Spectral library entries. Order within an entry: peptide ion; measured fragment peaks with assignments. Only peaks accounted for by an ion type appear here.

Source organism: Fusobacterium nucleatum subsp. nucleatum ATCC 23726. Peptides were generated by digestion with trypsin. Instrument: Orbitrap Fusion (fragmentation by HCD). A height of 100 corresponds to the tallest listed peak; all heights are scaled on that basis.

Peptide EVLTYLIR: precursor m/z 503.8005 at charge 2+
```
(102.055, 9) "a1"
(136.076, 20) "immonium Y"
(158.093, 6) "y1-17"
(175.119, 55) "y1"
(201.124, 100) "a2"
(211.108, 11) "b2-18"
(229.119, 21) "b2"
(271.177, 17) "y2-17"
(288.204, 17) "y2"
(324.192, 6) "b3-18"
(360.193, 11) "int LTY-18"
(378.203, 15) "int LTY"
(384.261, 9) "y3-17"
(401.288, 37) "y3"
(425.241, 9) "b4-18"
(491.287, 5) "int LTYL"
(547.325, 4) "y4-17"
(564.351, 70) "y4"
(647.389, 4) "y5-18"
(665.399, 91) "y5"
(760.473, 9) "y6-18"
(778.483, 76) "y6"
```
Certainty: almost certain

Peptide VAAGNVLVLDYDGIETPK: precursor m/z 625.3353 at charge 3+
```
(171.113, 30) "b2"
(172.072, 8) "int GN"
(185.165, 20) "int VL-28"
(213.160, 17) "int VL"
(226.155, 21) "y2-18"
(229.118, 19) "y4-17(2+)"
(243.109, 18) "int AGN"
(244.166, 100) "y2"
(251.103, 34) "int DY-28"
(271.140, 14) "int GNV"
(279.098, 16) "int DY"
(286.140, 11) "int DGI"
(300.155, 7) "int GIE"
(314.146, 13) "int AAGN"
(327.203, 6) "y3-18"
(328.187, 9) "y3-17"
(336.119, 9) "int YDG"
(342.177, 16) "int AGNV"
(345.214, 44) "y3"
(384.225, 6) "int GNVL"
(385.219, 8) "a5"
(394.124, 8) "int DYD"
(396.188, 29) "b5-17"
(413.215, 43) "b5"
(415.183, 7) "int DGIE"
(451.146, 14) "int DYDG"
(456.246, 16) "y4-18"
(474.256, 22) "y4"
(484.289, 13) "a6"
(495.257, 44) "b6-17"
(507.209, 5) "int LDYD"
(512.283, 62) "b6"
(587.340, 6) "y5"
(608.341, 43) "b7-17"
(644.362, 66) "y6"
(707.410, 14) "b8-17"
(724.436, 10) "b8"
(741.380, 9) "y7-18"
(759.389, 43) "y7"
(904.442, 6) "y8-18"
(922.452, 39) "y8"
(1019.469, 7) "y9-18"
(1037.479, 57) "y9"
(1132.548, 5) "y10-18"
(1150.563, 30) "y10"
(1249.634, 14) "y11"
```
Certainty: almost certain

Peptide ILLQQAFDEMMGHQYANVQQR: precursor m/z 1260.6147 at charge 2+
```
(175.119, 30) "y1"
(199.181, 69) "a2"
(227.176, 100) "b2"
(285.156, 30) "int ANV"
(340.260, 15) "b3"
(355.235, 24) "int LLQ"
(370.209, 27) "int LQQ"
(431.235, 34) "y3"
(530.305, 17) "y4"
(596.377, 12) "b5"
(644.348, 37) "y5"
(715.386, 55) "y6"
(878.449, 54) "y7"
(989.483, 14) "y8-17"
(1006.509, 62) "y8"
(1143.568, 39) "y9"
(1200.581, 42) "y10"
(1331.630, 47) "y11"
(1462.668, 24) "y12"
(1591.710, 34) "y13"
(1706.741, 26) "y14"
(1853.795, 18) "y15"
(1924.836, 20) "y16"
```
Certainty: almost certain

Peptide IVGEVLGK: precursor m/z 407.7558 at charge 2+
```
(102.055, 10) "immonium E"
(129.103, 60) "y1-18"
(130.087, 38) "y1-17"
(147.113, 67) "y1"
(185.165, 96) "a2"
(186.124, 17) "y2-18"
(187.108, 4) "y2-17"
(204.135, 77) "y2"
(213.160, 17) "b2"
(270.182, 5) "b3"
(286.140, 100) "int VGE"
(317.219, 62) "y3"
(371.230, 5) "a4"
(385.210, 8) "int VGEV"
(399.225, 9) "b4"
(416.288, 17) "y4"
(602.352, 27) "y6"
(701.420, 10) "y7"
```
Certainty: almost certain